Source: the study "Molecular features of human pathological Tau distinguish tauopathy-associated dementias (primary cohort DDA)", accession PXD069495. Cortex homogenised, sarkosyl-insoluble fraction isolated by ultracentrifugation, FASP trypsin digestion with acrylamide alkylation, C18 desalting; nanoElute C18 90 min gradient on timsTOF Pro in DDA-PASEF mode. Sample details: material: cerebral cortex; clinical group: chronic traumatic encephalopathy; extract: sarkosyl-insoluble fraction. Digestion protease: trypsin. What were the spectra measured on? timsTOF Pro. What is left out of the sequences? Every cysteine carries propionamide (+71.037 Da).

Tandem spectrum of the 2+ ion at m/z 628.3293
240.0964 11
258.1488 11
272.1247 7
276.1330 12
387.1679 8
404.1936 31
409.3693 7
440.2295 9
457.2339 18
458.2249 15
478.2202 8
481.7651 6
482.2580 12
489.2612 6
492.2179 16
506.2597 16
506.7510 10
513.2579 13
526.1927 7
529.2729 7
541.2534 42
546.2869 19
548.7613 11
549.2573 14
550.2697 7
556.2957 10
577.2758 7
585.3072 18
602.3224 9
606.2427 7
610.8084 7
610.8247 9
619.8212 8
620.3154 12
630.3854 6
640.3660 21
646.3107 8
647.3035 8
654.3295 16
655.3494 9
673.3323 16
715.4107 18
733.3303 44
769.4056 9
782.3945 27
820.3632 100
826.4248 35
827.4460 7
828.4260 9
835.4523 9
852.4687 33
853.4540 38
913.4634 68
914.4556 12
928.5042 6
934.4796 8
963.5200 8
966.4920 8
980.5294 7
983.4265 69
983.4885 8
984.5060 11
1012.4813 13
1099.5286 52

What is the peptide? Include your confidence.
{"FQQHIQAQQK": 0.99}

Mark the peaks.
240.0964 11 unknown
258.1488 11 y2-NH3
272.1247 7 unknown
276.1330 12 b2
387.1679 8 b3-NH3
404.1936 31 b3
409.3693 7 unknown
440.2295 9 unknown
457.2339 18 y4-NH3
458.2249 15 unknown
478.2202 8 unknown
481.7651 6 unknown
482.2580 12 y8-NH3++
489.2612 6 unknown
492.2179 16 unknown
506.2597 16 unknown
506.7510 10 unknown
513.2579 13 a4
526.1927 7 unknown
529.2729 7 unknown
541.2534 42 b4
546.2869 19 y9-NH3++
548.7613 11 unknown
549.2573 14 unknown
550.2697 7 unknown
556.2957 10 unknown
577.2758 7 unknown
585.3072 18 y5-NH3
602.3224 9 y5
606.2427 7 unknown
610.8084 7 unknown
610.8247 9 unknown
619.8212 8 parent-NH3++
620.3154 12 unknown
630.3854 6 unknown
640.3660 21 unknown
646.3107 8 unknown
647.3035 8 unknown
654.3295 16 b5
655.3494 9 unknown
673.3323 16 unknown
715.4107 18 y6
733.3303 44 unknown
769.4056 9 unknown
782.3945 27 b6
820.3632 100 unknown
826.4248 35 unknown
827.4460 7 unknown
828.4260 9 unknown
835.4523 9 y7-NH3
852.4687 33 y7
853.4540 38 unknown
913.4634 68 unknown
914.4556 12 unknown
928.5042 6 unknown
934.4796 8 unknown
963.5200 8 unknown
966.4920 8 unknown
980.5294 7 y8
983.4265 69 unknown
983.4885 8 unknown
984.5060 11 unknown
1012.4813 13 unknown
1099.5286 52 unknown

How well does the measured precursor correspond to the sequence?
The m/z calculates to 628.3307, so the error is -2.3 ppm.

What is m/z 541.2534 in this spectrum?
The annotation at m/z 541.2534 is b4, which stands for the first 4 residues (FQQH), charge 1+.

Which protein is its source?
Serine/threonine-protein kinase TAO1 (TAOK1, Q7L7X3), residues 536 to 545.